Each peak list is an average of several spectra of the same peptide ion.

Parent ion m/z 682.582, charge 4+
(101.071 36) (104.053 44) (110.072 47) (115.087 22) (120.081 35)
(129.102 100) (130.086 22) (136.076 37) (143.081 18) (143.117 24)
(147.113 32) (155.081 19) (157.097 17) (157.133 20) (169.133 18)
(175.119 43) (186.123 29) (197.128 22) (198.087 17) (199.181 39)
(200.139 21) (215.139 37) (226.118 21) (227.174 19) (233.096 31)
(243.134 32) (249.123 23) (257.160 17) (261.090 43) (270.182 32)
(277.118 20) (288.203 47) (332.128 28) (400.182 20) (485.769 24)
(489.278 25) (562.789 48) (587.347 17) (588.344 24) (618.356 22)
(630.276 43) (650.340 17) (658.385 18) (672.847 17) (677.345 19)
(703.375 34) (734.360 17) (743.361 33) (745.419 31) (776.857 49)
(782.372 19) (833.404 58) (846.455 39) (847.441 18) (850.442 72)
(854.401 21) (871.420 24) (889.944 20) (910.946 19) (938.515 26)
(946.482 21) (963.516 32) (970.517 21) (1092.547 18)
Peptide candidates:
#1 MEAAGKPTDKPNLVC(triox)GPVQIC(cam)WHK (90%)
Modified residues: trioxidation on C15 and carbamidomethylation on C21
Theoretical neutral mass: 2726.2979 Da
Explained intensity: 31%
Bond coverage: 8 of 23
Stretches of unproven order: M1-E2, A4-L13, V14-C15, G16-V18, C21-H23
Assigned peaks: 129.10 y1-H2O; 562.79 y9++; 110.07 immonium H; 104.05 immonium M; 630.28 y4; 261.09 b2; 101.07 immonium Q; 743.36 y5; 147.11 y1; 233.10 a2; 332.13 b3; 871.42 y6; 130.09 y1-NH3; 854.40 y6-NH3; 677.35 b13++; 257.16 AGK internal

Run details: The sample comes from Escherichia coli. The method of fragmentation was HCD.